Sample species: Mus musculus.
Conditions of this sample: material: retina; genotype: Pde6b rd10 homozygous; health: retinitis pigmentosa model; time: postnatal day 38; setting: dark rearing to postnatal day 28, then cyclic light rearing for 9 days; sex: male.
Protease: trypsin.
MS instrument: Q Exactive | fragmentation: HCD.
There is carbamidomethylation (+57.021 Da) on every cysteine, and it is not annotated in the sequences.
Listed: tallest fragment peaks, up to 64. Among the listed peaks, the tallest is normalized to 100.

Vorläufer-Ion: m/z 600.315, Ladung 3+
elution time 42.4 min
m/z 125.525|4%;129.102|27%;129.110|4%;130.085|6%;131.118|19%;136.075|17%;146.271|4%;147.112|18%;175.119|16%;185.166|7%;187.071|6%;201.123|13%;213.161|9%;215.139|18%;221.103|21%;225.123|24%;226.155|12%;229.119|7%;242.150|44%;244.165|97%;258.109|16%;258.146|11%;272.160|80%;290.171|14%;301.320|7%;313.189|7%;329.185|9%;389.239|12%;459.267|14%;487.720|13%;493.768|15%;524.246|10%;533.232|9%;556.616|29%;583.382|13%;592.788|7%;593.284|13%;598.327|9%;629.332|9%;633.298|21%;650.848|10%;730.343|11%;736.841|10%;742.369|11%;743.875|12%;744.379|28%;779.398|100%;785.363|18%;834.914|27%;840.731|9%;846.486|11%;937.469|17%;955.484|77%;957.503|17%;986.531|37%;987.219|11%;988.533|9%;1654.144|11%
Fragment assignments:
y1: 147.11
y3: 389.24
y8: 986.53
y8^2: 493.77
y11^2: 650.85
y13^2: 743.88
y14^2: 779.40
b2: 242.15
b3: 313.19
b6: 598.33
y1-18: 129.10
y1-17: 130.09
y2-18: 258.15
y10-17^2: 592.79
y15-17^2: 834.91
b2-17: 225.12
b12-17^2: 633.30
int(AGE): 258.11
Sequence: IQAGEVSQPSREQLEK - high, 90%
Molecular formula: C75H127N23O28
Monoisotopic mass: 1797.9221 Da
Intensity explained: 36%
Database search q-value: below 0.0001
From protein: Partner of Y14 and mago (Pym1, Q8CHP5)
Residues: 170-185
Order taken from the database: I1-Q2, G4-E5, S7-Q8, P9-Q13, L14-E15